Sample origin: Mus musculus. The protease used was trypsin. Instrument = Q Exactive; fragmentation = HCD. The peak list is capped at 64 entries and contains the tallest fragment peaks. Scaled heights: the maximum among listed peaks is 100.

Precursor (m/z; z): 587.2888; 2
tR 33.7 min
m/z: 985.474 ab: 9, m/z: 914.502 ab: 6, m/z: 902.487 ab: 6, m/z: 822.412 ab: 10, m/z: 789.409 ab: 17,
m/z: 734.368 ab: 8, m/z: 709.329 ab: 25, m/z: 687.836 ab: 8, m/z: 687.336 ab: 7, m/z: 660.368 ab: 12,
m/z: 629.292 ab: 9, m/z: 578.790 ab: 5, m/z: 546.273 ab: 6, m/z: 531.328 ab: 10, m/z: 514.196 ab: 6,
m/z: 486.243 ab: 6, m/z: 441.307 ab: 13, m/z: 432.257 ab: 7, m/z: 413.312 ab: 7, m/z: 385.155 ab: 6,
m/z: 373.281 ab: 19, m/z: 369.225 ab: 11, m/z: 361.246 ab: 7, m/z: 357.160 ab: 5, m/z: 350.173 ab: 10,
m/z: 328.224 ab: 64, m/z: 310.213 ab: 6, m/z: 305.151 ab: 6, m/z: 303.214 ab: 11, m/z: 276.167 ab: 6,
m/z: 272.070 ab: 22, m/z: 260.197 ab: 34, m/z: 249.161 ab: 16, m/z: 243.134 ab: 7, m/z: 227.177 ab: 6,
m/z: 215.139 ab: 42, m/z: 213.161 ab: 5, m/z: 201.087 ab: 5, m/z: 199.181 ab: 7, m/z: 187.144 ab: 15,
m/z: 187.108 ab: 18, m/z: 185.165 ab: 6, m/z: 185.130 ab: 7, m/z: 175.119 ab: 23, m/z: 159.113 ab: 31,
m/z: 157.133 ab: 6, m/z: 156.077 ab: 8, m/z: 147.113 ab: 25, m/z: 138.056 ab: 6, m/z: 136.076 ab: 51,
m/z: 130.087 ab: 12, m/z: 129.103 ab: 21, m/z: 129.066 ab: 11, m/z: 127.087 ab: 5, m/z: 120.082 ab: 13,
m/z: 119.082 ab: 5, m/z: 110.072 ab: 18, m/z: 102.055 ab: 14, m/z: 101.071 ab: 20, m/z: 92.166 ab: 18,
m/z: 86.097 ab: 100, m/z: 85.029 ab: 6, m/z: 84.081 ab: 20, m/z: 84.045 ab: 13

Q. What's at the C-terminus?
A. Arginine (R).

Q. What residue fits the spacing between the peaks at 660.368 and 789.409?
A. Observed 129.041, residue mass 129.043, matched to glutamate (E).

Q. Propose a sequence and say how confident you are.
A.
1. [-17.0265]-QC[+57.0215]IEEVEKR | 99%

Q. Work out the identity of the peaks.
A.
| m/z | ion |
|---|---|
| 84.045 | a1 |
| 84.081 | imm K-NH3 |
| 86.097 | imm L/I |
| 101.071 | imm Q |
| 102.055 | imm E |
| 175.119 | y1 |
| 272.070 | b2 |
| 303.214 | y2 |
| 357.160 | a3 |
| 385.155 | b3 |
| 432.257 | y3 |
| 514.196 | b4 |
| 531.328 | y4 |
| 660.368 | y5 |
| 789.409 | y6 |
| 902.487 | y7 |

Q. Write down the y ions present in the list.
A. y1, y2, y3, y4, y5, y6 and y7.

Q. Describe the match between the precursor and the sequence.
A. The calculated m/z equals 587.2821; accordingly, the error equals +11.5 ppm.

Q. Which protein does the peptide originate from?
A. Active breakpoint cluster region-related protein (Abr, Q5SSL4), residues 666 to 674.